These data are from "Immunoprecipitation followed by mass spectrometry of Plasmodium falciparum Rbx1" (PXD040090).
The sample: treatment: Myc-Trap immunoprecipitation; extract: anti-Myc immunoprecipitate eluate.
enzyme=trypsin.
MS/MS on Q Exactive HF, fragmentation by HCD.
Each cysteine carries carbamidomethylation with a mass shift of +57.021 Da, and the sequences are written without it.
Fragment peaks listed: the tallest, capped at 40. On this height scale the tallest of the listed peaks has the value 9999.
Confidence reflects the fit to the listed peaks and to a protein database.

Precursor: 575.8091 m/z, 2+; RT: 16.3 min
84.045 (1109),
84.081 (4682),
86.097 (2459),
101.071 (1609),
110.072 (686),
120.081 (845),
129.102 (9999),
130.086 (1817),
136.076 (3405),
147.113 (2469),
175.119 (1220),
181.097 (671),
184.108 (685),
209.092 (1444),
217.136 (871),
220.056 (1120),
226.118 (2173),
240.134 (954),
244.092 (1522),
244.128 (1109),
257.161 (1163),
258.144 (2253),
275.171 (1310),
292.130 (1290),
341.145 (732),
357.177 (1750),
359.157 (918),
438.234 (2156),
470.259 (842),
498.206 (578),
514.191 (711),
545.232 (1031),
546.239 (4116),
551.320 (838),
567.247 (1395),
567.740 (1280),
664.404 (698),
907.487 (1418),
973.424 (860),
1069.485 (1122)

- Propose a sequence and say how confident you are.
    DKDQLLYQK (prob. 99%)

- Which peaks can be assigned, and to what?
  y1 147.113; y2 275.171; y3 438.234; y4 551.320; y5 664.404; y7 907.487; b2 244.128; b3 359.157; y1-H2O 129.102; y1-NH3 130.086; y2-H2O 257.161; y2-NH3 258.144; b2-H2O 226.118; b3-H2O 341.145; internal DQL 357.177; internal DQLL 470.259; Q-NH3 immonium 84.045; K-NH3 immonium 84.081; L/I immonium 86.097; Q immonium 101.071; Y immonium 136.076

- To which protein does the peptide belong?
  Hydroxymethyldihydropterin pyrophosphokinase-dihydropteroate synthase (PF3D7_0810800, Q8IAU3), residues 657 to 665.

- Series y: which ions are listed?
  y1, y2, y3, y4, y5 and y7.